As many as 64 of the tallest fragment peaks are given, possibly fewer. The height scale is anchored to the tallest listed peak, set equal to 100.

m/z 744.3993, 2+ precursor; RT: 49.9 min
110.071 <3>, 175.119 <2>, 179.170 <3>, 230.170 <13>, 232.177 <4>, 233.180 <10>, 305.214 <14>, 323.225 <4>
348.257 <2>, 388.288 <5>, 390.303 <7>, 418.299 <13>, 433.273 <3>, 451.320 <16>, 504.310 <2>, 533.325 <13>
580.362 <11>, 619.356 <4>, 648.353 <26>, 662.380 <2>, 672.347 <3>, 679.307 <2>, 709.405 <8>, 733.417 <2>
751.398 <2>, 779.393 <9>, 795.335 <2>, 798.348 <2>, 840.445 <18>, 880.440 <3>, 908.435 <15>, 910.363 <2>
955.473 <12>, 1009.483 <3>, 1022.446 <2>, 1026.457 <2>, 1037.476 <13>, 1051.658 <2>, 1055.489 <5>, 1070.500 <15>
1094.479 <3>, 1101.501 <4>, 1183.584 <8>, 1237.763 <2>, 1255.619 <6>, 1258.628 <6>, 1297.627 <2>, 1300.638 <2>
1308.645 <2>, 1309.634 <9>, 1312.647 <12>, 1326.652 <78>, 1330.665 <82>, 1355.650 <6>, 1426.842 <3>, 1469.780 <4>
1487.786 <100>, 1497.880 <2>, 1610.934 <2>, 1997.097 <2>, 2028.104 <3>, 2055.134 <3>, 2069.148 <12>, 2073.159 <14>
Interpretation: (+304.21)-IDDMEEK(+304.21)
Match probability: 0.90
Other possibilities: (+304.21)-LDDMEEK(+304.21) (0.10)
The I/L forms fit the peaks equally well.
Modified residues: a TMTpro tag on the N-terminus and a TMTpro tag on K7 | Precursor mass error: +0.4 ppm | Intensity explained: 47% | Bonds covered: 6 of 6 | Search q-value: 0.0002 | Neutral mass: 1486.784 Da | Residues the ladder does not order: none
Peak labels under the best match:
110.071 <3> "n/a", 175.119 <2> "n/a", 179.170 <3> "n/a", 230.170 <13> "n/a", 232.177 <4> "n/a", 233.180 <10> "n/a", 305.214 <14> "tag ion", 323.225 <4> "n/a"
348.257 <2> "n/a", 388.288 <5> "n/a", 390.303 <7> "a1", 418.299 <13> "b1", 433.273 <3> "n/a", 451.320 <16> "y1", 504.310 <2> "n/a", 533.325 <13> "b2"
580.362 <11> "y2", 619.356 <4> "n/a", 648.353 <26> "b3", 662.380 <2> "n/a", 672.347 <3> "n/a", 679.307 <2> "n/a", 709.405 <8> "y3", 733.417 <2> "n/a"
751.398 <2> "a4", 779.393 <9> "b4", 795.335 <2> "n/a", 798.348 <2> "n/a", 840.445 <18> "y4", 880.440 <3> "a5", 908.435 <15> "b5", 910.363 <2> "n/a"
955.473 <12> "y5", 1009.483 <3> "a6", 1022.446 <2> "n/a", 1026.457 <2> "n/a", 1037.476 <13> "b6", 1051.658 <2> "n/a", 1055.489 <5> "n/a", 1070.500 <15> "y6"
1094.479 <3> "n/a", 1101.501 <4> "n/a", 1183.584 <8> "n/a", 1237.763 <2> "n/a", 1255.619 <6> "n/a", 1258.628 <6> "n/a", 1297.627 <2> "n/a", 1300.638 <2> "n/a"
1308.645 <2> "n/a", 1309.634 <9> "n/a", 1312.647 <12> "n/a", 1326.652 <78> "n/a", 1330.665 <82> "n/a", 1355.650 <6> "n/a", 1426.842 <3> "n/a", 1469.780 <4> "n/a"
1487.786 <100> "p", 1497.880 <2> "n/a", 1610.934 <2> "n/a", 1997.097 <2> "n/a", 2028.104 <3> "n/a", 2055.134 <3> "n/a", 2069.148 <12> "n/a", 2073.159 <14> "n/a"

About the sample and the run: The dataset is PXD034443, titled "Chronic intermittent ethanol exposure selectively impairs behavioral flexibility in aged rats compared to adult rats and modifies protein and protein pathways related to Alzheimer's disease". The material is from Rattus norvegicus. Protein digestion was performed with trypsin. Measurements were performed with Q Exactive HF as the instrument.